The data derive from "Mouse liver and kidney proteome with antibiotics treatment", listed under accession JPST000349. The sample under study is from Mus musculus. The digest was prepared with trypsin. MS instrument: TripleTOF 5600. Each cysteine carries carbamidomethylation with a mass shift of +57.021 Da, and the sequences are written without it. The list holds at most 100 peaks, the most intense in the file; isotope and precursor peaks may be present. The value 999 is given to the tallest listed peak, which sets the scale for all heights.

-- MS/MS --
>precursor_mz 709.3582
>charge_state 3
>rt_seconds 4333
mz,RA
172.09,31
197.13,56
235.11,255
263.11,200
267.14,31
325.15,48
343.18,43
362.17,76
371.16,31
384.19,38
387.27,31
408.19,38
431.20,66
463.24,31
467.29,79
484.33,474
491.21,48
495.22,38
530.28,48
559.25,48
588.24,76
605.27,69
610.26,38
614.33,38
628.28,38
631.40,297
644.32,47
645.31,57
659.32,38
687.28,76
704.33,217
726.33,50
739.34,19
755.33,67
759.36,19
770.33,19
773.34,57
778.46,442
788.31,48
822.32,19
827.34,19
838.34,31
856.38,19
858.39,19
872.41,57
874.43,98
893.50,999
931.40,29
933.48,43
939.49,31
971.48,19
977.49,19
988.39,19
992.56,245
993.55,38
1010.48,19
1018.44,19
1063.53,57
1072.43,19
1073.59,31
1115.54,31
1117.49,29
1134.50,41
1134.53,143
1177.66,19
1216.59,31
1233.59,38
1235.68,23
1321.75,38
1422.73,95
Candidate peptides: {"DFVENVTSGNAVDFFPVLR": "firm"}
Calculated monoisotopic mass: 2125.0480 Da
Share of listed intensity explained: 68%
Bond coverage: 12 of 18
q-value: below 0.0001
Protein match: Cytochrome P450 1A2 (Cyp1a2, P00186)
Neutral mass: 2125.053 Da
Residues the ladder does not order: D1-F2, T7-G9, N10-A11, V17-R19
Fragment ions: 387.27 y3 | 484.33 y4 | 631.40 y5 | 778.46 y6 | 893.50 y7 | 992.56 y8 | 1177.66 y10 | 1422.73 y13 | 263.11 b2 | 362.17 b3 | 491.21 b4 | 605.27 b5 | 704.33 b6 | 1134.50 b11 | 1233.59 b12 | 467.29 y4-NH3 | 874.43 y16-NH3++ | 588.24 b5-NH3 | 931.40 b9-H2O | 1117.49 b11-NH3 | 235.11 a2 | 993.55 y8 M+1